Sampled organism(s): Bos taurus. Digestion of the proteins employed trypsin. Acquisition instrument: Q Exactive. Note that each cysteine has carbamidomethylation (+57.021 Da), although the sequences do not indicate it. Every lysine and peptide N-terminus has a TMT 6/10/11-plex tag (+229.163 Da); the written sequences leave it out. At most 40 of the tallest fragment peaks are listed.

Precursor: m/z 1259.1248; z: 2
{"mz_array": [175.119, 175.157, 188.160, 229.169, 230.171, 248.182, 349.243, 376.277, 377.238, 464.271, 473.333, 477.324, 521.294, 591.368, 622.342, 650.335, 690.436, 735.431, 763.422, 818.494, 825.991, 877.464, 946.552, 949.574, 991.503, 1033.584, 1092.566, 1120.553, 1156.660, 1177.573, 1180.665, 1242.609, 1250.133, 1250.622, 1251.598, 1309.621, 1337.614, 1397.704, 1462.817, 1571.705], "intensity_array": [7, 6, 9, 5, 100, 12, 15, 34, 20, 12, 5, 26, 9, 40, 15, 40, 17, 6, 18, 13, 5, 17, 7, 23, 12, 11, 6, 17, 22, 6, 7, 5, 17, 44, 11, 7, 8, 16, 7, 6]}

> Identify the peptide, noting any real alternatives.
FSGELNNEGCFSQQVNTK
Chance of being right: 99%

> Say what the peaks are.
tag ion 230.171 | a1 349.243 | y1 376.277 | b1 377.238 | b2 464.271 | y2 477.324 | b3 521.294 | y3 591.368 | a4 622.342 | b4 650.335 | y4 690.436 | a5 735.431 | b5 763.422 | y5 818.494 | b6 877.464 | y6 946.552 | b7 991.503 | y7 1033.584 | b8 1120.553 | b9 1177.573 | y8 1180.665 | p-H2O²⁺ 1250.133 | p-NH3²⁺ 1250.622 | b10 1337.614 | y10 1397.704 | b12 1571.705